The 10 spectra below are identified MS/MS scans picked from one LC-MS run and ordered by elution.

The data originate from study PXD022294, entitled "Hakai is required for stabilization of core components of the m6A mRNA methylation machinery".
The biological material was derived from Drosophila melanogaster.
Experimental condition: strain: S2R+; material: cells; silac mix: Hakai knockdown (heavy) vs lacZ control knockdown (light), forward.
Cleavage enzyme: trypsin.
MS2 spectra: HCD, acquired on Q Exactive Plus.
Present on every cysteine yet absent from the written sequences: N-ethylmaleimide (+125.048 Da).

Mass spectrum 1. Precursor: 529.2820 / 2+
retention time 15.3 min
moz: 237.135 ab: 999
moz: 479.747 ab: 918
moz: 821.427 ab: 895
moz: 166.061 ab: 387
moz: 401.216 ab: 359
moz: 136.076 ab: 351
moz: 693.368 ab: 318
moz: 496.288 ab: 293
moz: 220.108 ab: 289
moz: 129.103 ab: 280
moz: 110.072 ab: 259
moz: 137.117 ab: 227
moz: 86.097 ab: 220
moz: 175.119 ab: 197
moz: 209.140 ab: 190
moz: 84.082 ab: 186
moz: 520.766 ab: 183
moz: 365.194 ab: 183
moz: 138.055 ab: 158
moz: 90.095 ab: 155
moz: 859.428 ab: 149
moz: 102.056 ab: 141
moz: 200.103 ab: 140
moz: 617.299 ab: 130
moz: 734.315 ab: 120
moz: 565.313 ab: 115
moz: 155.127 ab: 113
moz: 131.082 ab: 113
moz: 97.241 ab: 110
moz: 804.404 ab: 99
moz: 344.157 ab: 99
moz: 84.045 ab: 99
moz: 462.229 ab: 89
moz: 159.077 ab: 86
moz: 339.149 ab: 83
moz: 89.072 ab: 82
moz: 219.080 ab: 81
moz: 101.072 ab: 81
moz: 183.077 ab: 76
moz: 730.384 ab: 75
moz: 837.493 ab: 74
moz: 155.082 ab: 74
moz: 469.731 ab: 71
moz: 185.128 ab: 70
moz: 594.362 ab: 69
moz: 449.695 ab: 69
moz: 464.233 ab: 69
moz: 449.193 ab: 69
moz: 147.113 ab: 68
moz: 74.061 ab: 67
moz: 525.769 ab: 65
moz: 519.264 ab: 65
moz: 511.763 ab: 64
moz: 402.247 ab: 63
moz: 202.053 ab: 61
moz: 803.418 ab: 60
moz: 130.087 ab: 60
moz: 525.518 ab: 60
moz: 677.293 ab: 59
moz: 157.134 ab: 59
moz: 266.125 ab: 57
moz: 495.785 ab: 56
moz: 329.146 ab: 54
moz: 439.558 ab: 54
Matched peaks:
84.045: imm(Q-NH3)
101.072: imm(Q)
110.072: imm(H)
136.076: imm(Y)
175.119: y1
209.140: a2
237.135: b2
266.125: HQ internal
365.194: b3
402.247: y4
479.747: y8++
520.766: p-NH3++
565.313: y5
693.368: y6
804.404: y7-NH3
821.427: y7
Peptide: VHQQYAGVR (99%)

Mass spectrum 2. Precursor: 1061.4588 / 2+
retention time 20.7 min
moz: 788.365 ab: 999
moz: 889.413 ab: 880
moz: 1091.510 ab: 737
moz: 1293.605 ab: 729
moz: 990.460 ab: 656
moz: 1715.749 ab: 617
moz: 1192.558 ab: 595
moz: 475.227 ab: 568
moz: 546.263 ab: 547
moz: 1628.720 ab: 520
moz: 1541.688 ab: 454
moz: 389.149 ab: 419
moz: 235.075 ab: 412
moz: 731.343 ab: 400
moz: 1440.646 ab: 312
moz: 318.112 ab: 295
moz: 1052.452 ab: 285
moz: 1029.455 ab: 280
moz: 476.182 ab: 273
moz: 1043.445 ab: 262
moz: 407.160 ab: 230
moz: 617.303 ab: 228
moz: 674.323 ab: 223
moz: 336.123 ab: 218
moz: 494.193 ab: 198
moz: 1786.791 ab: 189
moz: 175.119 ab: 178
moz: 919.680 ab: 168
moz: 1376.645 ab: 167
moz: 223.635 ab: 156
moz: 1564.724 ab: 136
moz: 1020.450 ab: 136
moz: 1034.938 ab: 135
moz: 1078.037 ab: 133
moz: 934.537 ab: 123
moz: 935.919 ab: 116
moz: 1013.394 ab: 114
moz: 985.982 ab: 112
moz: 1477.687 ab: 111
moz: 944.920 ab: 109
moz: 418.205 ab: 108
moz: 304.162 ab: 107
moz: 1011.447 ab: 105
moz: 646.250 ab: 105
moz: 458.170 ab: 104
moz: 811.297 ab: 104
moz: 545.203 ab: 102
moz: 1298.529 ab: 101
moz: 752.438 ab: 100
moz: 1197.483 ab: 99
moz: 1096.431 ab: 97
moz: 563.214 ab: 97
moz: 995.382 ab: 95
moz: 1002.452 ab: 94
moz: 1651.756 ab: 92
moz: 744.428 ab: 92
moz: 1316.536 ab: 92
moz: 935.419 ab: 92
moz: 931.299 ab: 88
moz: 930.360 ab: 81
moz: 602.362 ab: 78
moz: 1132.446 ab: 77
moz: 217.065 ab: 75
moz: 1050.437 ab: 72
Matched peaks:
175.119: y1
217.065: b2-H2O
235.075: b2
304.162: y2
318.112: b3-H2O
336.123: b3
389.149: b4-H2O
407.160: b4
418.205: y3
475.227: y4
476.182: b5-H2O
494.193: b5
546.263: y5
563.214: b6-H2O
617.303: y6
674.323: y7
731.343: y8
788.365: y9
811.297: b8-H2O
889.413: y10
930.360: b9
935.419: y20-H2O++
935.919: y20-H2O++ iso1
990.460: y11
1013.394: b10-H2O
1029.455: p-CH4SO++
1052.452: p-H2O++
1091.510: y12
1132.446: b11
1192.558: y13
1293.605: y14
1316.536: b13-H2O
1376.645: y15-CH4SO
1440.646: y15
1477.687: y16-CH4SO
1541.688: y16
1564.724: y17-CH4SO
1628.720: y17
1651.756: y18-CH4SO
1715.749: y18
1786.791: y19
Peptide: M[Oxidation]STASSTM[Oxidation]TTTTTGGGAAGNER (99%)

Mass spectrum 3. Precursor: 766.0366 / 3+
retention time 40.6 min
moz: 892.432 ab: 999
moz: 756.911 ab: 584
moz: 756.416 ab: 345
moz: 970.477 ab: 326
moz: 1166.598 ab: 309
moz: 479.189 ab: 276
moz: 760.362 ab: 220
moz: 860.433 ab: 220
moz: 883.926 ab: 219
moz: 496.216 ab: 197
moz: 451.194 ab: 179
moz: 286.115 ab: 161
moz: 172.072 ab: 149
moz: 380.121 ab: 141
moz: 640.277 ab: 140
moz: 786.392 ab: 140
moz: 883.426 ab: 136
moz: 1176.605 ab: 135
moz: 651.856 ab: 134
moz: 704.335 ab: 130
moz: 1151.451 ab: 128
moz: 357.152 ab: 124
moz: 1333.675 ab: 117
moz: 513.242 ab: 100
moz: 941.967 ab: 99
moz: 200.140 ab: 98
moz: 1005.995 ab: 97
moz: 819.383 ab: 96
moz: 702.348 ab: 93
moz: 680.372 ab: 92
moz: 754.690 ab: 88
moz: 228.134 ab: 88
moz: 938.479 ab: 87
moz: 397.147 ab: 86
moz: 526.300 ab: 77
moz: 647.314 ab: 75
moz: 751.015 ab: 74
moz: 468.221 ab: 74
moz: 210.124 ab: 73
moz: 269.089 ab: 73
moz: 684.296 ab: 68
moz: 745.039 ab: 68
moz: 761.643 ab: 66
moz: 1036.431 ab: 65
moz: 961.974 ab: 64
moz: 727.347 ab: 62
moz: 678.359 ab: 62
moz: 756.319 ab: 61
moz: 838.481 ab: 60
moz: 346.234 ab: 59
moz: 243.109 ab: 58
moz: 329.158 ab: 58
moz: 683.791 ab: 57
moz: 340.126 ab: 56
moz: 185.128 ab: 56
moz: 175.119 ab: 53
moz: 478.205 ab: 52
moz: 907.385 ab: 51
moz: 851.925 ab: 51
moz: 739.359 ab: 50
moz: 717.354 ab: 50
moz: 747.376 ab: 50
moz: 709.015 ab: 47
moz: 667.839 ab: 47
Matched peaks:
172.072: b2
185.128: AL internal
228.134: AGV internal
243.109: NAG internal
269.089: b3-NH3
286.115: b3
329.158: a4
340.126: b4-NH3
357.152: b4
397.147: b5-NH3
451.194: PDHT internal
496.216: b6-NH3
513.242: b6
526.300: y4
709.015: y19+++
760.362: p-NH3+++
786.392: y13++
838.481: y7
860.433: y15-CH4SO++
883.426: y15-H2O++
883.926: y15-NH3++
892.432: y15++
938.479: y17-CH4SO++
941.967: y16++
970.477: y17++
1005.995: y18++
1333.675: y11
Peptide: GNNAGVPDHTPM[Oxidation]NHALQHLEK (90%)

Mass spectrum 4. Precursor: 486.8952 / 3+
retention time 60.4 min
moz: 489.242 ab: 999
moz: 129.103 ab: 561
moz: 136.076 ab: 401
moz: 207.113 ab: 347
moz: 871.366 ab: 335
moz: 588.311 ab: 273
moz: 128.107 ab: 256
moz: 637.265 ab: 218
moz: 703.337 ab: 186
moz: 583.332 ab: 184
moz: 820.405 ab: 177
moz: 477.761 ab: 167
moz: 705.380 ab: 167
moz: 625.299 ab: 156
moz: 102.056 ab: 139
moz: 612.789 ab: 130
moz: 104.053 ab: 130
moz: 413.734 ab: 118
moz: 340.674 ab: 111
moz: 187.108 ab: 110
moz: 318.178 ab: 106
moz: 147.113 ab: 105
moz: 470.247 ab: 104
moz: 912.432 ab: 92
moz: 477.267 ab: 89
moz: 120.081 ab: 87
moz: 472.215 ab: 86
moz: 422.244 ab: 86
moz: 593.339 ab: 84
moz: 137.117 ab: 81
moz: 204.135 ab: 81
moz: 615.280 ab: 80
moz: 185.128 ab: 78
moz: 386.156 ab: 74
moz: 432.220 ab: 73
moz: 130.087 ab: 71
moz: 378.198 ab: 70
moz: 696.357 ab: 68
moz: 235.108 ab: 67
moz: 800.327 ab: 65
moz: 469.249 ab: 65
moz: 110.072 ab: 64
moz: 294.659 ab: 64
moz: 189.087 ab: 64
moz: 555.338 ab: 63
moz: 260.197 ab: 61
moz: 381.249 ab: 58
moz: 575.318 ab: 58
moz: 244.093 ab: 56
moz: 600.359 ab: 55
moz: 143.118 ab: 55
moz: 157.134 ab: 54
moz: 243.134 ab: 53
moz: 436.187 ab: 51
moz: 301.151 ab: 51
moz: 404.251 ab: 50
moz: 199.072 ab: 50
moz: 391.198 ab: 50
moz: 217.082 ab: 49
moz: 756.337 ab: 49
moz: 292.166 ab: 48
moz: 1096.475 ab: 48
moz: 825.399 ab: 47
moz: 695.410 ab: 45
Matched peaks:
104.053: imm(M)
120.081: imm(F)
129.103: y1-H2O
130.087: y1-NH3
136.076: imm(Y)
147.113: y1
187.108: y2-NH3
204.135: y2
207.113: a2
235.108: b2
292.166: YK internal
294.659: y6++
301.151: y3-NH3
318.178: y3
391.198: KFD internal
432.220: y4
436.187: b7++
472.215: y5-NH3
489.242: y5
588.311: y6
612.789: y11++
625.299: b5
703.337: y7
756.337: b6
871.366: b7
1096.475: y10
Peptide: AYKFDMDVGNNGK (99%)

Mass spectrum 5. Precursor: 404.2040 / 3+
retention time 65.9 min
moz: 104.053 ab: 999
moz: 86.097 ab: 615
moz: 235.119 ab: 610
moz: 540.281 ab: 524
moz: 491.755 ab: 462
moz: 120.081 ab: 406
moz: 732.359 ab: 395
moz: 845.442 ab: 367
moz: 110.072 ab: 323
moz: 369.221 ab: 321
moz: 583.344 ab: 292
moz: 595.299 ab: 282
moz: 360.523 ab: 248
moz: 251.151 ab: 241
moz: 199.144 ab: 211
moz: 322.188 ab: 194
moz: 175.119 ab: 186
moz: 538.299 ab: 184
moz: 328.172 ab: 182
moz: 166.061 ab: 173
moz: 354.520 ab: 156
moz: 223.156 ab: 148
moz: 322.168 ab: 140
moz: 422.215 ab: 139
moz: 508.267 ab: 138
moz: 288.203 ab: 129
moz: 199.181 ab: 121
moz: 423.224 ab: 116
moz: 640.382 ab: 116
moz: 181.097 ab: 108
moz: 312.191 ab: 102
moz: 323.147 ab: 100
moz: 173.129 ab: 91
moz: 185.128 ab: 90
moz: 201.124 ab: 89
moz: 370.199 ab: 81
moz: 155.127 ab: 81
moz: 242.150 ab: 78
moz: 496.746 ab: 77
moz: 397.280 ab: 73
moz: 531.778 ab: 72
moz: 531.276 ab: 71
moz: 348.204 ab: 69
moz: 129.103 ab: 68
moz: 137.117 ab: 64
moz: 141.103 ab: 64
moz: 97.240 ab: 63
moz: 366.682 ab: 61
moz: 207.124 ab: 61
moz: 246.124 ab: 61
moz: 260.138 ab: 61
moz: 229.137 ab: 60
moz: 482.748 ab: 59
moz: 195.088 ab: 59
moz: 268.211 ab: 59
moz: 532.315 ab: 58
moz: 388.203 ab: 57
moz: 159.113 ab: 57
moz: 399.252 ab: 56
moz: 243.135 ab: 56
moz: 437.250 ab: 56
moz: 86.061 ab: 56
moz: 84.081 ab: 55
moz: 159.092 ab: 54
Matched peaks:
86.097: imm(L/I)
104.053: imm(M)
110.072: imm(H)
120.081: imm(F)
159.092: imm(W)
175.119: y1
207.124: PH-CO internal
223.156: HL-CO internal
235.119: PH internal
246.124: y3-NH3++
251.151: HL internal
322.188: y2
328.172: y7+++
348.204: PHL internal
360.523: y8+++
366.682: y5++
423.224: y6++
482.748: y7-H2O++
491.755: y7++
508.267: y3
531.276: y8-H2O++
531.778: y8-H2O++ iso1
540.281: y8++
595.299: y4
732.359: y5
845.442: y6
Peptide: MPHLHSWFR (99%)

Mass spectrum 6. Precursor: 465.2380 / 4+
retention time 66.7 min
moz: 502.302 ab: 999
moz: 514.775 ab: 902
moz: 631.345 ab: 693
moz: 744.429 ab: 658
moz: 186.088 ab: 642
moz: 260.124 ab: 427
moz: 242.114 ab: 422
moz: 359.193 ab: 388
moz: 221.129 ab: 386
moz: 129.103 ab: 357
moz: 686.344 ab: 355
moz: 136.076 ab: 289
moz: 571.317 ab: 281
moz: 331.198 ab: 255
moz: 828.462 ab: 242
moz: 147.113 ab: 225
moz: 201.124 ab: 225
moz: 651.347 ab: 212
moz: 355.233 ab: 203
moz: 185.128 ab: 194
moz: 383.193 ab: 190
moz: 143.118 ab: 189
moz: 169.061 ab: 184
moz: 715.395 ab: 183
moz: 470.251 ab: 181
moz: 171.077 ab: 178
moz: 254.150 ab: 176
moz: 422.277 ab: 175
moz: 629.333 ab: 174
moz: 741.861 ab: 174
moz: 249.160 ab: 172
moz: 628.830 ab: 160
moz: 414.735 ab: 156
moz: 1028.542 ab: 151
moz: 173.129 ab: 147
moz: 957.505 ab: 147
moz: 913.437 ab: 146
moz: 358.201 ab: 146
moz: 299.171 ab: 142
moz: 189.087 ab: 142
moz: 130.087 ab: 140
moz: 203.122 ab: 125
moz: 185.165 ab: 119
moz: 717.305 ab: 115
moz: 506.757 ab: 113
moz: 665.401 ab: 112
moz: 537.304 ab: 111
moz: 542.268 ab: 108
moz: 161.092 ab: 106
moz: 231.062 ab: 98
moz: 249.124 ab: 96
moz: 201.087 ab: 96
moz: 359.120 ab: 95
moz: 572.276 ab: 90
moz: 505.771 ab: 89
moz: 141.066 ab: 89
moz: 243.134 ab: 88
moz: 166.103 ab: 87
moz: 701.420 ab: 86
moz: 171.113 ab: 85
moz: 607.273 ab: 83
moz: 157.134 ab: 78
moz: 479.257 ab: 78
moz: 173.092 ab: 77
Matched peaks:
129.103: y1-H2O
130.087: y1-NH3
136.076: imm(Y)
143.118: AV-CO internal
147.113: y1
157.134: IA-CO internal
161.092: a2
171.077: b2-H2O
171.113: AV internal
173.092: AE-CO internal
185.128: IA internal
189.087: b2
201.087: AE internal
231.062: DD internal
242.114: b3-H2O
260.124: b3
299.171: AVQ internal
331.198: a4
359.120: QDD internal
359.193: b4
414.735: y6++
422.277: y3
470.251: y7-H2O++
479.257: y7++
505.771: y8-H2O++
514.775: y8++
537.304: y4
571.317: y9++
628.830: y10++
629.333: y10++ iso1
665.401: y5
686.344: y11++
717.305: b7
741.861: y12-NH3++
828.462: y6
957.505: y7
1028.542: y8
Peptide: TSAVQDDIAEYKDFKK (99%)

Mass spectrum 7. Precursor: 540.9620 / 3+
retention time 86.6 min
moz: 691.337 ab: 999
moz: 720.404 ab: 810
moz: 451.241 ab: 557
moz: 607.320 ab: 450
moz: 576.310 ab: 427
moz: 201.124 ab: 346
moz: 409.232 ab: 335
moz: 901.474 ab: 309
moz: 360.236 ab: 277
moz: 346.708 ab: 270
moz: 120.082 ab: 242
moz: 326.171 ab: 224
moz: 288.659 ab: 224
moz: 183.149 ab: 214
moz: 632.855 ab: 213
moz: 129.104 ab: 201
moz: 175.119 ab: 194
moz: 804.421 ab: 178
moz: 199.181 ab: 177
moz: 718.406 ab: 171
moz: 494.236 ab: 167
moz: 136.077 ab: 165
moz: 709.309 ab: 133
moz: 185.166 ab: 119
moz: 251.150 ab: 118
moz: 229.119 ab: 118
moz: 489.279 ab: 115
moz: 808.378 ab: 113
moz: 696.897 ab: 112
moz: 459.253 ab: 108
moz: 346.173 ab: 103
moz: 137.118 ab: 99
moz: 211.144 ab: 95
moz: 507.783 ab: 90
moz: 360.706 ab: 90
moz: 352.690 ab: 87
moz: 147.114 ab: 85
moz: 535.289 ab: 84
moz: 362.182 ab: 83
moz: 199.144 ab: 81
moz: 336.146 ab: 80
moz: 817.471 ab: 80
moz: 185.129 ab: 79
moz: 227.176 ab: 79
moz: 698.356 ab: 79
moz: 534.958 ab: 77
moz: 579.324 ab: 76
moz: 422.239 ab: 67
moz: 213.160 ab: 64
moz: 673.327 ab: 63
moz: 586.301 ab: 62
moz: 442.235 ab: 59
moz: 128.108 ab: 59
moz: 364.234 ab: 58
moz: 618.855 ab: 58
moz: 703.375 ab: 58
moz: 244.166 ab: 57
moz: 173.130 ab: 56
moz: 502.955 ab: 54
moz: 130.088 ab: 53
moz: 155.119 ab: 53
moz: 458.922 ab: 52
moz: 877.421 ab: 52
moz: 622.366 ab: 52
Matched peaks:
175.119: y1
183.149: LP-CO internal
199.181: LL-CO internal
201.124: a2
211.144: LP internal
227.176: LL internal
229.119: b2
251.150: HL internal
288.659: y5++
326.171: PID internal
346.173: y6++
360.236: y3
360.706: b6++
364.234: HLL internal
409.232: b7++
422.239: y11+++
442.235: y8-H2O++
451.241: y8++
489.279: y4
494.236: b4
507.783: y9++
534.958: p-H2O+++
535.289: p-NH3+++
576.310: y5
579.324: a5
607.320: b5
632.855: y11++
673.327: y6-H2O
691.337: y6
703.375: b6-NH3
720.404: b6
804.421: y7
901.474: y8
Peptide: DLQHLLPIDSEGKR (99%)

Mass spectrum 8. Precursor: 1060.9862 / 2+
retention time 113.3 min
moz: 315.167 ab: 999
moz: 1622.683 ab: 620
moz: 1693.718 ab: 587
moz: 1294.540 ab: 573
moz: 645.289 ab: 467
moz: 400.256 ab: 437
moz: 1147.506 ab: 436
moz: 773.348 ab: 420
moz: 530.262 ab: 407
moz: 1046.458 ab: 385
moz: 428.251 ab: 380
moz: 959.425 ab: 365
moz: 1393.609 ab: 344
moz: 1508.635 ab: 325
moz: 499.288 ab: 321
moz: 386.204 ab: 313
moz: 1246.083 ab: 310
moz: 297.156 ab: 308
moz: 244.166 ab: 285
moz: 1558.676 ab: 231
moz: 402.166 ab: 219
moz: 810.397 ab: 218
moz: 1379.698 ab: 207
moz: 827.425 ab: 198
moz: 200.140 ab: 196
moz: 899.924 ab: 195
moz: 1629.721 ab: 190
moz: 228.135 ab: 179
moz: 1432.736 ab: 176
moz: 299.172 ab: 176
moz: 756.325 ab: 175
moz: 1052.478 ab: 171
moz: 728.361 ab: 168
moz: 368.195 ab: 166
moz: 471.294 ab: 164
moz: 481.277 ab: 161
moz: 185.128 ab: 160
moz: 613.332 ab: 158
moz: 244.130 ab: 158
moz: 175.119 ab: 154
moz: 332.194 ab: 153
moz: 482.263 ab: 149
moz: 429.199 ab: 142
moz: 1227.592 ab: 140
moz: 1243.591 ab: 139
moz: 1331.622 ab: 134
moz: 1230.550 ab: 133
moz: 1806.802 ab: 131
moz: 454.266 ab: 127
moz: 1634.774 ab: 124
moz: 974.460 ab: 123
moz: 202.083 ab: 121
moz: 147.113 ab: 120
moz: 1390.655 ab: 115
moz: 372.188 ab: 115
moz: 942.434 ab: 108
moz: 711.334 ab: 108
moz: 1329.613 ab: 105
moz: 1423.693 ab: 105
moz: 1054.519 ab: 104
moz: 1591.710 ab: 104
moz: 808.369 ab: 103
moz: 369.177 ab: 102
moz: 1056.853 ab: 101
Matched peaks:
185.128: LA internal
200.140: NL-CO internal
202.083: SN internal
228.135: NL internal
244.130: DK internal
297.156: b3-H2O
299.172: NLA internal
315.167: b3
372.188: QDK internal
386.204: SNLA internal
400.256: a4
402.166: y3
428.251: b4
471.294: a5
481.277: b5-H2O
482.263: b5-NH3
499.288: b5
530.262: y4
613.332: b6
645.289: y5
711.334: b7-NH3
728.361: b7
756.325: y6-NH3
773.348: y6
810.397: b8-NH3
827.425: b8
959.425: y7
974.460: b9
1046.458: y8
1052.478: p-NH3++
1147.506: y9
1230.550: y10-CH4SO
1294.540: y10
1329.613: y11-CH4SO
1393.609: y11
1508.635: y12
1558.676: y13-CH4SO
1591.710: b14
1622.683: y13
1629.721: y14-CH4SO
1693.718: y14
1806.802: y15
Peptide: LSNLANDVM[Oxidation]TSWQDKYGY (99%)

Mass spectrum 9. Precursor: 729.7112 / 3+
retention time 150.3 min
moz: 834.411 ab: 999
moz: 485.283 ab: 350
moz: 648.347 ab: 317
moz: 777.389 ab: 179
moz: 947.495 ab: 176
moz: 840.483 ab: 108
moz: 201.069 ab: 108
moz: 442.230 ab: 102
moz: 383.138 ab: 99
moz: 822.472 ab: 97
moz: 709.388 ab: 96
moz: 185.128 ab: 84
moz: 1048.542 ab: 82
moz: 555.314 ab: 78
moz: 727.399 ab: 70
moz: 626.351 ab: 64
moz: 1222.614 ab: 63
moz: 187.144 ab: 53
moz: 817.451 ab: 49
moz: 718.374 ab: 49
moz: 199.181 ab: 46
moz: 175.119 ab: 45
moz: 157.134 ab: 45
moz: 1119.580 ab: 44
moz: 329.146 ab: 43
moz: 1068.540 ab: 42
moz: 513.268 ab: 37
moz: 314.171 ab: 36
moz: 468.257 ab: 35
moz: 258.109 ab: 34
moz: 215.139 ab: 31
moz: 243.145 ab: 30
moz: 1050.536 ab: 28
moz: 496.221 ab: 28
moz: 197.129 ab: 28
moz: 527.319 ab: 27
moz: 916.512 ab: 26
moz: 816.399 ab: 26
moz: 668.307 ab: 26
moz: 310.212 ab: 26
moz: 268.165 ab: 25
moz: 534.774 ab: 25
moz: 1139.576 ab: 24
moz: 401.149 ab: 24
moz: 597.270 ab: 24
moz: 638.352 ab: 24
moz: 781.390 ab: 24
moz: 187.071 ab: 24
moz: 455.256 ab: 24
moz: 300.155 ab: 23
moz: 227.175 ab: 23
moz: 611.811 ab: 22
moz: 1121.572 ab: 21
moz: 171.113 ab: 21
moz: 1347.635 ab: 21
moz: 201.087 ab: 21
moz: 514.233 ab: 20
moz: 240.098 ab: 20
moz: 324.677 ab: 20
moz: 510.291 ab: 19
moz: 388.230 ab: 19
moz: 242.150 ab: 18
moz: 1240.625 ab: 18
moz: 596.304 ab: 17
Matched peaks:
157.134: a2
171.113: LG internal
175.119: y1
185.128: b2
187.071: GE internal
187.144: TL-CO internal
197.129: TL-H2O internal
201.087: AE internal
215.139: TL internal
240.098: EQ-H2O internal
242.150: QI internal
243.145: y4++
258.109: EQ internal
300.155: LGE internal
314.171: b3
324.677: y5++
329.146: AEQ internal
383.138: CAT-H2O internal
388.230: y3
401.149: CAT internal
442.230: b4
468.257: y4-NH3
485.283: y4
514.233: ATLC internal
527.319: a5
555.314: b5
626.351: b6
648.347: y5
709.388: b7-H2O
727.399: b7
777.389: y6
781.390: y13++
816.399: y7-H2O
822.472: b8-H2O
834.411: y7
840.483: b8
947.495: y8
1048.542: y9
1050.536: b9-H2O
1068.540: b9
1119.580: y10
1121.572: b10-H2O
1139.576: b10
1222.614: b11-H2O
1240.625: b11
1347.635: y11
Peptide: IAEQIATLCATLGEYPNVR (99%)

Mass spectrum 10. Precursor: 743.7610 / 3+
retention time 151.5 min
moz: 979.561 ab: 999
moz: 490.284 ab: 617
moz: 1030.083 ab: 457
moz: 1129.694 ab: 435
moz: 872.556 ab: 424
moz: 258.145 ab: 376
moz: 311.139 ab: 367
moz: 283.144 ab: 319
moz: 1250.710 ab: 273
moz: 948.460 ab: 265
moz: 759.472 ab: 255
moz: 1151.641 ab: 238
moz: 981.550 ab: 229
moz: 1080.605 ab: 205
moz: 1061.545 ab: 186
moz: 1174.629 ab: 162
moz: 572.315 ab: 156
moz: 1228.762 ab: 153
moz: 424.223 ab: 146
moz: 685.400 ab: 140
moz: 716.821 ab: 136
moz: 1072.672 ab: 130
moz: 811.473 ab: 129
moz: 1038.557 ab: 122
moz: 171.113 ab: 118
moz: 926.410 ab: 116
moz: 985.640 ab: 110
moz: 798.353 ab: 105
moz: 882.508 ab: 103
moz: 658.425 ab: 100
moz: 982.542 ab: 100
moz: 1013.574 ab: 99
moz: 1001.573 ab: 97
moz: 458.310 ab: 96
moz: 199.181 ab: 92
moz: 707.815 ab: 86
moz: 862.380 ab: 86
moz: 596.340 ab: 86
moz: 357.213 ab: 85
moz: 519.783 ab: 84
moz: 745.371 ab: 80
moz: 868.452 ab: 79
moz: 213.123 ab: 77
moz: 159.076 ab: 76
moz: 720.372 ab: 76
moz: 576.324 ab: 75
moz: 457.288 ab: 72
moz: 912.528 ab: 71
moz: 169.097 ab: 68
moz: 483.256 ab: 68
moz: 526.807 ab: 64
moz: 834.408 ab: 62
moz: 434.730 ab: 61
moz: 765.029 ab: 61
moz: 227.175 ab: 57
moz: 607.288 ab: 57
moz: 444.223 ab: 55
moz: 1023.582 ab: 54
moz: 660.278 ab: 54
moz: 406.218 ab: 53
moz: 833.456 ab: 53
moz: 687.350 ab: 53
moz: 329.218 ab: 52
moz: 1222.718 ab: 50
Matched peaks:
171.113: b2
444.223: PAFQ internal
490.284: y8++
519.783: b10++
576.324: b11++
607.288: PAFQY internal
720.372: PAFQYL internal
811.473: y6
882.508: y7
979.561: y8
1001.573: y17++
1030.083: y18++
1038.557: b10
1151.641: b11
1222.718: a12
1250.710: b12
Peptide: AVGPEITRVDLVPAFQYLLK (90%)
Likely co-fragmented peptide: YFLINFCQAIK (2+), giving b2 311.139, b3 424.223, y5 687.350, y7 948.460, y8 1061.545, y9 1174.629